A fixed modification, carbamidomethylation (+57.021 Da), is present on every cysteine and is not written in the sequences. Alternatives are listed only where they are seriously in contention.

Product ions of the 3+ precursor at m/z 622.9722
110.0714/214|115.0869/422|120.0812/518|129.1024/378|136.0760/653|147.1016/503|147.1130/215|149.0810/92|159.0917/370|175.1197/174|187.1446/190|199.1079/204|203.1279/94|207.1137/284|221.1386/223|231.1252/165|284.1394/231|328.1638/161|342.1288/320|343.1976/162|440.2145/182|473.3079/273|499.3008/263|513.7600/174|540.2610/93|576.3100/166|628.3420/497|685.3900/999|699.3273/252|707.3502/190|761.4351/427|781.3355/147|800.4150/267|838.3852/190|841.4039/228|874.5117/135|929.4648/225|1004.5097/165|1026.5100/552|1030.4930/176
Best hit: KHEYPWPEDPDLNVK [99%]
Modified residues: none
Calculated mass: 1865.8948 Da
Error: -0.0 ppm
Explained intensity: 51%
Backbone bonds with an ion: 7 of 14
From protein: acetyl-CoA carboxytransferase (LOC101256513, A0A3Q7HZ02)
Location: 63-77
Species: Solanum lycopersicum
Assigned peaks:
* 147.11 = y_1
* 473.31 = y_4
* 685.39 = y_6
* 343.20 = y_6++
* 800.42 = y_7
* 929.46 = y_8
* 1026.51 = y_9
* 513.76 = y_9++
* 328.16 = b_5++
* 841.40 = b_6
* 129.10 = y_1-H2O
* 540.26 = b_4-H2O
* 284.14 = int PW
* 342.13 = int PED
* 440.21 = int PDLN
* 110.07 = immonium H
* 136.08 = immonium Y
* 159.09 = immonium W

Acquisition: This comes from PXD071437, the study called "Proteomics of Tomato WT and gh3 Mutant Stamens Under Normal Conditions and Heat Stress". Sample source (organism): Solanum lycopersicum. Conditions of this sample: strain: Micro-Tom; material: stamens from 10 mm floral buds. The protease here was trypsin. Acquisition instrument: Q Exactive.